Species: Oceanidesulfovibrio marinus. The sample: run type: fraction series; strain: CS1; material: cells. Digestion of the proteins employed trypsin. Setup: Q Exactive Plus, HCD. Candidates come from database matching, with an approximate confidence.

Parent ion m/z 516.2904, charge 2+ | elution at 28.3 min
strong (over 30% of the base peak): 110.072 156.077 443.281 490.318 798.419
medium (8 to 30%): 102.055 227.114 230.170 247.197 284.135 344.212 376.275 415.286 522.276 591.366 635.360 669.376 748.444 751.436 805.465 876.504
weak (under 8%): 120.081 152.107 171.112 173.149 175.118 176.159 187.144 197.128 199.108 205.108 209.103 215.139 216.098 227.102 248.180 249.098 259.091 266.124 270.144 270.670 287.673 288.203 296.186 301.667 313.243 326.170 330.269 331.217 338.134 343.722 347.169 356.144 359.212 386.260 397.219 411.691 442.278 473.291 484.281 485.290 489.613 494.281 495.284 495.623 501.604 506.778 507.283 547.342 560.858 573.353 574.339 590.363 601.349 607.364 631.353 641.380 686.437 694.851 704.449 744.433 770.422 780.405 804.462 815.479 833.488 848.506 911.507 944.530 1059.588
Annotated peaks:
y1: 156.077
y2: 227.114
y3: 284.135
y4: 397.219
b1: 359.212
b2: 522.276
b3: 635.360
b4: 748.444
b5: 805.465
b6: 876.504
y2-18: 209.103
y3-18: 266.124
a1: 331.217
a2: 494.281
a3: 607.364
a6: 848.506
p-18^2: 507.283
internal LG: 171.112
immonium E: 102.055
immonium H: 110.072
tag ion: 230.170
Interpretation: [TMT6plex]-EYILGAH
Probability correct: 98%
Competing matches: -
Modifications: a TMT 6/10/11-plex tag on the N-terminus | Formula: C45[13C]4H75N10[15N]O13 | Theoretical neutral mass: 1030.5650 Da | Share of listed intensity explained: 47% | Backbone bonds with an ion: 6 of 6 | Precursor neutral mass: 1030.566 Da | Order not fixed by the main ion series: none